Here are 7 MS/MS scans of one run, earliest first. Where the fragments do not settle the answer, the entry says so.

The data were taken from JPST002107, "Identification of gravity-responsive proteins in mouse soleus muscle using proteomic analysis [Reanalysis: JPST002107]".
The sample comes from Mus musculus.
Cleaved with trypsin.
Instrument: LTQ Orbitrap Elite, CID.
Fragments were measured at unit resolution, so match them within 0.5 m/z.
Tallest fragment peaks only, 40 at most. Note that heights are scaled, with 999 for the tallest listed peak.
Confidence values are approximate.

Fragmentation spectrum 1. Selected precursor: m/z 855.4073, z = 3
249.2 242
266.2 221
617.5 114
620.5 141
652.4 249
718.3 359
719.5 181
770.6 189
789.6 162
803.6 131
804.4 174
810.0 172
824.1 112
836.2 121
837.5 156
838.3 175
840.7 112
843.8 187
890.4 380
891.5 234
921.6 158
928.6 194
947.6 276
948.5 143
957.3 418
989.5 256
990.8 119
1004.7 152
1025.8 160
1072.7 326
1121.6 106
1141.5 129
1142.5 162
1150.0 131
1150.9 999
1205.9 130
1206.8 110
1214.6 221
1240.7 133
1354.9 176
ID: HQGVMVGMGQK(+57.02)DSYVGDEAQSKR
Probability correct: 75%
Other possibilities: HQGVMVGMGQKD(+57.02)SYVGDEAQSKR (confidence 10%)
Localization is not certain.
Neutral mass: 2563.200 Da
Peak assignments (first sequence):
718.3	y6
890.4	y8
989.5	y9
620.5	y11 2+
1354.9	y12
770.6	y13 2+
928.6	y16 2+
957.3	y17 2+
1121.6	y20 2+
1150.0	y21 2+
810.0	y22 3+
266.2	b2
652.4	b6
838.3	b15 2+
249.2	b2-NH3
891.5	y8 13C

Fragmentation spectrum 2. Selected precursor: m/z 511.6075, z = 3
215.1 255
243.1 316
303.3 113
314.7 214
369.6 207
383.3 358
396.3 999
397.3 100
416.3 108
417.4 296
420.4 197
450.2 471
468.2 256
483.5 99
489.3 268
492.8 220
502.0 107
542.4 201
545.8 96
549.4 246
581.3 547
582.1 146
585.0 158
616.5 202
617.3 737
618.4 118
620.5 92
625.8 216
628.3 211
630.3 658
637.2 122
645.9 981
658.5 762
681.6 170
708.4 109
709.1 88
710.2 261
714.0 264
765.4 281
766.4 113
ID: IEEALGDK(+57.02)AVFAGR
Probability correct: 55%
Other possibilities: IEEALGD(+57.02)KAVFAGR (confidence 15%)
Localization is not certain.
Neutral mass: 1531.801 Da
Peak assignments (first sequence):
303.3	y3
450.2	y4
549.4	y5
620.5	y6
489.3	y9 2+
545.8	y10 2+
581.3	y11 2+
645.9	y12 2+
243.1	b2
492.8	b9 2+
542.4	b10 2+
215.1	a2 or y2-NH3
710.2	y13 2+ or b7-H2O

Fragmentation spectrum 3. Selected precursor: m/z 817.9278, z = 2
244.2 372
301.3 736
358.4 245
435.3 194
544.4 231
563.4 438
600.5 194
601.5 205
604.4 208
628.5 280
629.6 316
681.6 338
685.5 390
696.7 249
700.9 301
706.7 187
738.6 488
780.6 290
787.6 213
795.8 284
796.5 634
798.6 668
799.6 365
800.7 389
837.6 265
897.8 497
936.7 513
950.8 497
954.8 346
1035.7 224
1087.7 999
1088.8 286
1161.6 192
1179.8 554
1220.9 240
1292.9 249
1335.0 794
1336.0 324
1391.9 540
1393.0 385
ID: YAAELHLVH(+57.02)WNPK
Probability correct: 55%
Other possibilities: YAAELHLVHWNPK(+57.02) (confidence 10%)
Localization is not certain.
Neutral mass: 1633.841 Da
Peak assignments (first sequence):
244.2	y2
358.4	y3
544.4	y4
738.6	y5
837.6	y6
950.8	y7
1087.7	y8
435.3	b4
685.5	b6
798.6	b7
897.8	b8
1391.9	b11
696.7	b11 2+
780.6	b7-H2O
799.6	b7 13C
1088.8	y8 13C
1393.0	b11 13C

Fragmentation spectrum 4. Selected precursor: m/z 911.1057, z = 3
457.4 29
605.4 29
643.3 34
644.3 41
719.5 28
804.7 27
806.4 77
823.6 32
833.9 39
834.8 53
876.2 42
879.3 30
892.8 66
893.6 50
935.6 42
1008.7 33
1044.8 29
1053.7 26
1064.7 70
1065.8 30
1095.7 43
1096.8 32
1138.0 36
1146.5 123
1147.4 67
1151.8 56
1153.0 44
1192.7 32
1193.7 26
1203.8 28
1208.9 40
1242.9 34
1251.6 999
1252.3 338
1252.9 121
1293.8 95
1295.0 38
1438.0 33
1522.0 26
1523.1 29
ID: TKPIWTRNPDDITQ(+0.98)EEYGEFYK
Probability correct: 45%
Other possibilities: TKPIWTRN(+0.98)PDDITQEEYGEFYK (confidence 25%); TKPIWTRNPDDITQEEYGEFYK selected as M+1 (confidence 10%)
Neutral mass: 2730.295 Da
Peak assignments (first sequence):
457.4	y3
806.4	y6
935.6	y7
1053.7	y17 2+
1146.5	y18 2+
1251.6	y20 2+
1438.0	b12
719.5	b12 2+
1522.0	b13-NH3

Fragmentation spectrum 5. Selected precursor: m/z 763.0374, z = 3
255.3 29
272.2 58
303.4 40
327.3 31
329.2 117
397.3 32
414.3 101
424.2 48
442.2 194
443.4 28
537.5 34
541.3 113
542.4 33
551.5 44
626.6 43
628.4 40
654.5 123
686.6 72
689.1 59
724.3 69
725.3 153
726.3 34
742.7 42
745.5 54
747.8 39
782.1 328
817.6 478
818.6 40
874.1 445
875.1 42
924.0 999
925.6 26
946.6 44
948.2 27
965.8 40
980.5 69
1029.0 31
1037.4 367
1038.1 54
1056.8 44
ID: DVGGIVLAN(+0.98)AC(+57.02)GPC(+57.02)IGQWDRK
Probability correct: 90%
Other possibilities: DVGGIVLANAC(+57.02)GPC(+57.02)IGQ(+0.98)WDRK (confidence 5%)
Localization is not certain.
Mods: deamidation on N9, carbamidomethylation on C11 and carbamidomethylation on C14 | Molecular formula: C97H155N29O31S2 | Explained intensity: 55% | Protein's organism: Mus musculus | Neutral mass: 2286.090 Da
Peak assignments (first sequence):
303.4	y2
724.3	y12 2+
782.1	y13 2+
817.6	y14 2+
874.1	y15 2+
1037.4	y19 2+
272.2	b3
329.2	b4
442.2	b5
541.3	b6
654.5	b7
424.2	b5-H2O
414.3	a5
443.4	b5 13C
542.4	b6 13C

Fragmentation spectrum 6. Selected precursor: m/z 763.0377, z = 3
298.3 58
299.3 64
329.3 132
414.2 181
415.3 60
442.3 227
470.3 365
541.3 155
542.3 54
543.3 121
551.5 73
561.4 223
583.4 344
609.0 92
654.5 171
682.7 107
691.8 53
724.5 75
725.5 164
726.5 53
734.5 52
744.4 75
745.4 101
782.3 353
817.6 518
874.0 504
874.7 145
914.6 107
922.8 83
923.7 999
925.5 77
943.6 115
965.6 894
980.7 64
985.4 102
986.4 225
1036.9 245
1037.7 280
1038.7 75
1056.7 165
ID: DVGGIVLAN(+0.98)AC(+57.02)GPC(+57.02)IGQWDRK
Probability correct: 70%
Other possibilities: DVGGIVLANAC(+57.02)GPC(+57.02)IGQ(+0.98)WDRK (confidence 15%)
Localization is not certain.
Protein's organism: Mus musculus | Neutral mass: 2286.091 Da
Peak assignments (first sequence):
609.0	y10 2+
724.5	y12 2+
782.3	y13 2+
817.6	y14 2+
874.0	y15 2+
583.4	y15 3+
923.7	y16 2+
1036.9	y19 2+
691.8	y19 3+
329.3	b4
442.3	b5
541.3	b6
654.5	b7
725.5	b8
914.6	y16-H2O 2+
414.2	a5
542.3	b6 13C
726.5	b8 13C

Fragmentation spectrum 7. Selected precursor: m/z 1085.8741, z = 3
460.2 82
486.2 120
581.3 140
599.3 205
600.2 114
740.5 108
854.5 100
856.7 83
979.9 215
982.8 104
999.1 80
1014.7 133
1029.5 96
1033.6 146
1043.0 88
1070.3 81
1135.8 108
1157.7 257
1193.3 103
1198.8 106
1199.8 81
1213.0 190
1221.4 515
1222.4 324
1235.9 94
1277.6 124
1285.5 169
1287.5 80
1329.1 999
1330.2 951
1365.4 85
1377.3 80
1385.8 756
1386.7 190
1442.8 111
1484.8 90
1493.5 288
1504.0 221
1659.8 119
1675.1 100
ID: AAQSQLSQGDLVVAIDGVN(+0.98)TDTMTHLEAQNK
Probability correct: 70%
Other possibilities: AAQSQLSQGDLVVAIDGVNTDTMTHLEAQN(+0.98)K (confidence 5%)
Localization is not certain.
Neutral mass: 3254.600 Da
Peak assignments (first sequence):
460.2	y4
1287.5	y11
1659.8	y15
979.9	y18 2+
1029.5	y19 2+
1135.8	y21 2+
1193.3	y22 2+
1221.4	y23 2+
1285.5	y24 2+
1329.1	y25 2+
1385.8	y26 2+
1493.5	y28 2+
486.2	b5
599.3	b6
1277.6	b25 2+
1070.3	y20-H2O 2+
581.3	b6-H2O
854.5	b9-NH3
1033.6	b21-H2O 2+